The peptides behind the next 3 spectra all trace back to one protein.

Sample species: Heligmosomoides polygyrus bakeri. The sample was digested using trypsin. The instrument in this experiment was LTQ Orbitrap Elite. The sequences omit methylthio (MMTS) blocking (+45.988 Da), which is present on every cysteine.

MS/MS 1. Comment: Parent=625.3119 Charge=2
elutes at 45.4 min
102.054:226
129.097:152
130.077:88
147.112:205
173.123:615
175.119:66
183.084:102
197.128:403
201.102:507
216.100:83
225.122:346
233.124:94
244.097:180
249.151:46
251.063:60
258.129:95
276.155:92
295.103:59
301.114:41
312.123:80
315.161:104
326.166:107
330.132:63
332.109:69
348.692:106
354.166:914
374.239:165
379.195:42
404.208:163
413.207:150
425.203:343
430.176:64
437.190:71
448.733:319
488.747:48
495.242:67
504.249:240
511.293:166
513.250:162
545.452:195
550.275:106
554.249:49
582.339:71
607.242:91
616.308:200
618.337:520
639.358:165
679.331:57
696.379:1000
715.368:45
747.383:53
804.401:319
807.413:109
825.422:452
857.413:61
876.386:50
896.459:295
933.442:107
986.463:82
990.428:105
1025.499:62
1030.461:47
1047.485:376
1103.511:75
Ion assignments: 147.112 [y1 +K], 374.239 [y3 +NI], 511.293 [y4 +H], 582.339 [y5 +A], 639.358 [y6 +G], 696.379 [y7 +G], 348.692 [y7++], 825.422 [y8 +E], 896.459 [y9 +A], 448.733 [y9++], 1025.499 [y10 +E], 513.250 [y10++], 225.122 [b2 +[-17.0265]-QI], 354.166 [b3 +E], 425.203 [b4 +A], 554.249 [b5 +E], 876.386 [b9], 990.428 [b10 +N], 1103.511 [b11 +I], 807.413 [y8-H2O], 404.208 [y8-H2O++], 504.249 [y10-H2O++], 197.128 [a2], 616.308 [precursor-H2O++], 330.132 [internal-EAE], 102.054 [imm. E]
Peptide: [-17.0265]-QIEAEGGAHNIK (confidence 0.99)

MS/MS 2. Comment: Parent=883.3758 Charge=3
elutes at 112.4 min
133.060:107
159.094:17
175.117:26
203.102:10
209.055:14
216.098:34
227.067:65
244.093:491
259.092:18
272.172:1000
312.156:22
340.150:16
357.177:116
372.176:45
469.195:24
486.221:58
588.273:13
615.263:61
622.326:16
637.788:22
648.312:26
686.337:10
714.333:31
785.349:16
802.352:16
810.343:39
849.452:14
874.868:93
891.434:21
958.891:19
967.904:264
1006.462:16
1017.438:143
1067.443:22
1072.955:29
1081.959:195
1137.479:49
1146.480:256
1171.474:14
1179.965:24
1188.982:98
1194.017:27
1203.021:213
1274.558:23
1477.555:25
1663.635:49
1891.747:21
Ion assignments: 175.117 [y1 +R], 272.172 [y2 +P], 648.312 [y5 +NFD], 891.434 [y7 +KD], 1006.462 [y8 +D], 1274.558 [y10 +HM], 637.788 [y10++], 810.343 [y13++ +ETD], 874.868 [y14++ +E], 967.904 [y15++ +W], 1017.438 [y16++ +V], 1081.959 [y17++ +E], 1146.480 [y18++ +E], 1203.021 [y19++ +L], 802.352 [y19+++], 244.093 [b2 +DQ], 357.177 [b3 +L], 486.221 [b4 +E], 615.263 [b5 +E], 714.333 [b6 +V], 1188.982 [b19++], 958.891 [y15-H2O++], 1072.955 [y17-H2O++], 1194.017 [y19-H2O++], 227.067 [b2-NH3], 340.150 [b3-NH3], 469.195 [b4-NH3], 1179.965 [b19-H2O++], 216.098 [a2], 686.337 [a6], 259.092 [internal-EE], 372.176 [internal-LEE], 159.094 [imm. W]
Peptide: DQLEEVWEETDHMDKDNFDPR (confidence 0.99)

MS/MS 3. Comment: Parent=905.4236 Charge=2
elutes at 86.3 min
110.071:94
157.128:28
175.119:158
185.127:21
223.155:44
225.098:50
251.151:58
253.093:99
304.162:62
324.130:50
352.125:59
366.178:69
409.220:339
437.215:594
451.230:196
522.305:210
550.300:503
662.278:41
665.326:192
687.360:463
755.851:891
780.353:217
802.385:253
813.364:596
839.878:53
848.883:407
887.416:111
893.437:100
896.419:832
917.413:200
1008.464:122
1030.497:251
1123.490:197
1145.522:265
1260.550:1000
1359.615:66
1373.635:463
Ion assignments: 175.119 [y1 +R], 304.162 [y2 +E], 451.230 [y3 +F], 687.360 [y5 +HV], 802.385 [y6 +D], 917.413 [y7 +D], 1030.497 [y8 +L], 1145.522 [y9 +D], 1373.635 [y11 +ID], 755.851 [y12++ +H], 813.364 [y13++ +D], 848.883 [y14++ +A], 185.127 [b2 +IA], 437.215 [b4 +DH], 550.300 [b5 +I], 665.326 [b6 +D], 780.353 [b7 +D], 893.437 [b8 +L], 1008.464 [b9 +D], 1123.490 [b10 +D], 1260.550 [b11 +H], 1359.615 [b12 +V], 839.878 [y14-H2O++], 409.220 [a4], 522.305 [a5], 896.419 [precursor-H2O++], 223.155 [internal-HI-CO], 225.098 [internal-DH-CO], 251.151 [internal-HI], 253.093 [internal-DH], 324.130 [internal-ADH], 366.178 [internal-DHI], 110.071 [imm. H]
Peptide: IADHIDDLDDHVFER (confidence 0.99)

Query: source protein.
EF-hand domain-containing protein (HPBE_LOCUS15079, A0A183G1K0).

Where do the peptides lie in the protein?
IADHIDDLDDHVFER (40-54), QIEAEGGAHNIK (73-84), DQLEEVWEETDHMDKDNFDPR (174-194).

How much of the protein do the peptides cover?
The peptides include 48 of the 311 residues of the protein (15%).